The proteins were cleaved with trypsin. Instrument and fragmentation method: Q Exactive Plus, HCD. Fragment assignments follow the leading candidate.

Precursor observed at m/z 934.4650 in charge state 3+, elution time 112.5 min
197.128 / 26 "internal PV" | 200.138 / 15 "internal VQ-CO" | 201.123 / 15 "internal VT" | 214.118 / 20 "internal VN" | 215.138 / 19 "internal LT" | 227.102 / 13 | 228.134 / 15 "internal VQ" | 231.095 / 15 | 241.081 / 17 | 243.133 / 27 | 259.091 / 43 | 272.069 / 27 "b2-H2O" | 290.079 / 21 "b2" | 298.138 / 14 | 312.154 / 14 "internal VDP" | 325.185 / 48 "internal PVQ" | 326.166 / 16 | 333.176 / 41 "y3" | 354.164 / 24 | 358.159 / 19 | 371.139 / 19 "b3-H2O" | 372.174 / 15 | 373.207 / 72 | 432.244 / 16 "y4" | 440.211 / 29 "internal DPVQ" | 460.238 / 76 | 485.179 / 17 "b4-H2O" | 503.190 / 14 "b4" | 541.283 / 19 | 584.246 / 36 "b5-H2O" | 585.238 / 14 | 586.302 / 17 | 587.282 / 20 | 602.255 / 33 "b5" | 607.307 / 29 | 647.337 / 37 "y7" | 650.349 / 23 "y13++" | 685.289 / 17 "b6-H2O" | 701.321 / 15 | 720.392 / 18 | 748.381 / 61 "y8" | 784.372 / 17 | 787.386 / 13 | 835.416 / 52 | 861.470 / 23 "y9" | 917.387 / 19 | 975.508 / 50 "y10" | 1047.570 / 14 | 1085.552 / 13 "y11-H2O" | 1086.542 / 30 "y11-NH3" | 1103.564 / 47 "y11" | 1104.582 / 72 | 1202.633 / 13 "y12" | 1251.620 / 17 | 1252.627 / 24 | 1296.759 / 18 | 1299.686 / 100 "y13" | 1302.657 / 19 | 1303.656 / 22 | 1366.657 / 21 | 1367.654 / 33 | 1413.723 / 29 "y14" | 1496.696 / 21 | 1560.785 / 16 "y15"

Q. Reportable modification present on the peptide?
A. Yes. On the peptide: carbamidomethylation on C2 and deamidation on Q25.

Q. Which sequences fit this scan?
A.
1. EC[Carbamidomethyl]VNVTVDPVQFNPVQNLTGSAVGQ[Deamidated]K	high, 98%

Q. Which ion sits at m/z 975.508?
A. The peak at m/z 975.508 is the ion y10, which here means the last 10 residues (NLTGSAVGQK), charge 1+.

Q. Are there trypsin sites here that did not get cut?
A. No.

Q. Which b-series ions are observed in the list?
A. b2, b4 and b5.

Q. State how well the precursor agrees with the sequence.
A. Error in ppm: +1.1 (calculated m/z 934.4640).